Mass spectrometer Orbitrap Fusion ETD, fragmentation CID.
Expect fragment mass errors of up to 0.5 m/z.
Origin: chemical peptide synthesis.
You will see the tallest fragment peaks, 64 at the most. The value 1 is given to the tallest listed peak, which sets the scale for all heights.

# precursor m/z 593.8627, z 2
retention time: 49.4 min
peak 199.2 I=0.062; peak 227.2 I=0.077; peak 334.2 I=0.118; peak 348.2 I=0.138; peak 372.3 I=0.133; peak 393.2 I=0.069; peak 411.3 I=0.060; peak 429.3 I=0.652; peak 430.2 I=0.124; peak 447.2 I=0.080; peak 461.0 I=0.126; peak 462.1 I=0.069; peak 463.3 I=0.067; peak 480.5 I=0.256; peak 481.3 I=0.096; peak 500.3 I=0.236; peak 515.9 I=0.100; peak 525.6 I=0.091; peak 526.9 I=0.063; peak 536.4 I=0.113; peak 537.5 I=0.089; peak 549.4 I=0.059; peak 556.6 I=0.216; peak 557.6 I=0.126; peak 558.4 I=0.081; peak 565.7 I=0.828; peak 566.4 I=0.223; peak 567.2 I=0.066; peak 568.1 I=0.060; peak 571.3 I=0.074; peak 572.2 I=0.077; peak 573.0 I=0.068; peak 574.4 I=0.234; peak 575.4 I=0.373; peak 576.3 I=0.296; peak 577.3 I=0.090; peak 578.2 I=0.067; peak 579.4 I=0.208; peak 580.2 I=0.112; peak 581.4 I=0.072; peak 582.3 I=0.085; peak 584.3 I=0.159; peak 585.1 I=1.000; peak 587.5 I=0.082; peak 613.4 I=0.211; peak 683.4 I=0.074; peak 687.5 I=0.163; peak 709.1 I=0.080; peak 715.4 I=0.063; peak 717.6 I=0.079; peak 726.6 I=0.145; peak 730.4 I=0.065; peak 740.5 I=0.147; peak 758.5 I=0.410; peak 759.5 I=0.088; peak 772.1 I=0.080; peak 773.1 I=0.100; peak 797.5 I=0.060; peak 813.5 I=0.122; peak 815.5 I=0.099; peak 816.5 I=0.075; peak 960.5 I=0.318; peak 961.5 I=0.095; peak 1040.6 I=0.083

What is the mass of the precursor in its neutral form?
The value is 1185.711 Da, the product of (m/z − 1.00728) and 2.

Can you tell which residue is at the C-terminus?
K (lysine).

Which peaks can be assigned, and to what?
372.3 is y3, 429.3 is y4, 500.3 is y5, 613.4 is y6, 726.6 is y7, 813.5 is y8, 960.5 is y9, 227.2 is b2, 574.4 is b5, 687.5 is b6, 758.5 is b7, 815.5 is b8, 1040.6 is b10, 411.3 is y4-18, 740.5 is b7-18, 797.5 is b8-18, 199.2 is a2, 585.1 is p-18^2, 430.2 is y4+i, 759.5 is b7+i, 961.5 is y9+i

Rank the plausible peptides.
1. LLFSLLAGPQK, probability 0.99

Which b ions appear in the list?
b2, b5, b6, b7, b8 and b10.